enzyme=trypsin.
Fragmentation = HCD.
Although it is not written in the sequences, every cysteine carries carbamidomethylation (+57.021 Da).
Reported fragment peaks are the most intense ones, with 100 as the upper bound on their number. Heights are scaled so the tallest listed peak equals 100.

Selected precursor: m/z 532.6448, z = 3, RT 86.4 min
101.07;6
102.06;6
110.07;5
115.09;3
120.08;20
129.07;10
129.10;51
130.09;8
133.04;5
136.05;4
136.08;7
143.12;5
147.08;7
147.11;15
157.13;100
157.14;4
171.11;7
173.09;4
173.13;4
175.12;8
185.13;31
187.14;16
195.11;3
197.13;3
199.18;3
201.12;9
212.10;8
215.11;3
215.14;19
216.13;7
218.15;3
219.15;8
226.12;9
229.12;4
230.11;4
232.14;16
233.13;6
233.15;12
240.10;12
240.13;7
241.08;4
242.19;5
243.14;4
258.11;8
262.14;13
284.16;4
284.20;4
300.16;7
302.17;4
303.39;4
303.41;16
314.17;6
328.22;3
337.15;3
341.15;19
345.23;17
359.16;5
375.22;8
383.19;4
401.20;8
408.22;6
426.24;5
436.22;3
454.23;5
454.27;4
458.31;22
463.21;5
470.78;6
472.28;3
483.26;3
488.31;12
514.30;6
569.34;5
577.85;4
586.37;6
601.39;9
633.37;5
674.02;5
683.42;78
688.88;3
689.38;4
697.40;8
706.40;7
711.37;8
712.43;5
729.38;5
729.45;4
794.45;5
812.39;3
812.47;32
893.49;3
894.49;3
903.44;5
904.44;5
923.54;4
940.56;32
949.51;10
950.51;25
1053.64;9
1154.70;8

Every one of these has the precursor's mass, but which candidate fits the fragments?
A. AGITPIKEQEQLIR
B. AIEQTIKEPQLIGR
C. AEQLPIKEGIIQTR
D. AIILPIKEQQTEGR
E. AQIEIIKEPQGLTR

B, sequence AIEQTIKEPQLIGR. In terms of matched b and y ions, the counts are 2 for A, 15 for B, 3 for C, 4 for D and 3 for E.

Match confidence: confident
Ion assignments:
imm. Q 101.07
imm. E 102.06
internal IG-CO 143.12
a2 157.13
internal IG 171.11
y1 175.12
b2 185.13
internal TI-CO 187.14
internal TI-H2O 197.13
internal QT-H2O 212.10
y2-NH3 215.11
internal TI 215.14
internal PQ 226.12
internal QT 230.11
y2 232.14
internal EQ-H2O 240.10
internal IK 242.19
internal IE 243.14
internal EQ 258.11
internal LIG 284.20
b3 314.17
internal EQT-H2O 341.15
y3 345.23
internal EQT 359.16
y4 458.31
y8^2+ 470.78
internal TIKE 472.28
internal KEPQ 483.26
y5-NH3 569.34
y10^2+ 577.85
y5 586.37
y11-NH3^2+ 633.37
y6 683.42
y12-H2O^2+ 697.40
y12^2+ 706.40
y7-H2O 794.45
y7 812.47
y8-NH3 923.54
y8 940.56
y9 1053.64
y10 1154.70